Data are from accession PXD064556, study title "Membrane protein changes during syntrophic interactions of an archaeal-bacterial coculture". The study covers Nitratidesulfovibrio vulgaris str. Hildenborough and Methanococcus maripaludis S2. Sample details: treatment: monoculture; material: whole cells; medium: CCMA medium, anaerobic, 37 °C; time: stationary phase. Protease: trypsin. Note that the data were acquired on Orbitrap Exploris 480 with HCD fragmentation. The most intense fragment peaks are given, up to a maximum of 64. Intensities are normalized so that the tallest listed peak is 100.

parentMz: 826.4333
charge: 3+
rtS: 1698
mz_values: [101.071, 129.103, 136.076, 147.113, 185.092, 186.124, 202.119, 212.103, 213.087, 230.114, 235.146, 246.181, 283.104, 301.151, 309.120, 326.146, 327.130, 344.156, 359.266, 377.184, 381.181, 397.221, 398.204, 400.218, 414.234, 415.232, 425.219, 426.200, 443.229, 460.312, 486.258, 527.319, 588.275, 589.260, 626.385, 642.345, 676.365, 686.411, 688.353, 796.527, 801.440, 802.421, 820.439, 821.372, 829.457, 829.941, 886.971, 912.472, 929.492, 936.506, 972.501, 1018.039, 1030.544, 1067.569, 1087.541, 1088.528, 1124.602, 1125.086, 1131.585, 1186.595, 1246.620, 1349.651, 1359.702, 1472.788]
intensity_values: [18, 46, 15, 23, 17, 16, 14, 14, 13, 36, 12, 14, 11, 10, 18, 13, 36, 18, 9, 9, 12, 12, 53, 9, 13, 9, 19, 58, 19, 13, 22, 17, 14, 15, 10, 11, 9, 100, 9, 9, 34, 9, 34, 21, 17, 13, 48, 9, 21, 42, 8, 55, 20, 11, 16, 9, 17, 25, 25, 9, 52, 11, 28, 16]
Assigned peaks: {"147.113": "y1 +K", "246.181": "y2 +V", "359.266": "y3 +L", "460.312": "y4 +T", "686.411": "y6 +PE", "801.440": "y7 +D", "829.941": "y15^2+", "886.971": "y16^2+ +N", "936.506": "y17^2+ +V", "1018.039": "y18^2+ +Y", "1067.569": "y19^2+ +V", "1124.602": "y20^2+ +N", "230.114": "b2 +QT", "344.156": "b3 +N", "443.229": "b4 +V", "129.103": "y1-H2O", "912.472": "y8-H2O", "212.103": "b2-H2O", "213.087": "b2-NH3", "326.146": "b3-H2O", "327.130": "b3-NH3", "425.219": "b4-H2O", "426.200": "b4-NH3", "588.275": "b5-H2O", "589.260": "b5-NH3", "101.071": "a1", "202.119": "a2", "415.232": "a4", "820.439": "precursor-H2O^3+", "186.124": "internal GK", "377.184": "internal NVY", "136.076": "imm(Y)"}
Proposed peptides: {"QTNVYVNGKLIDTTEDPETLVK": "moderate", "QTNVYVNGKLIDTTQDPETLVK picked at isotope +1": "very weak"}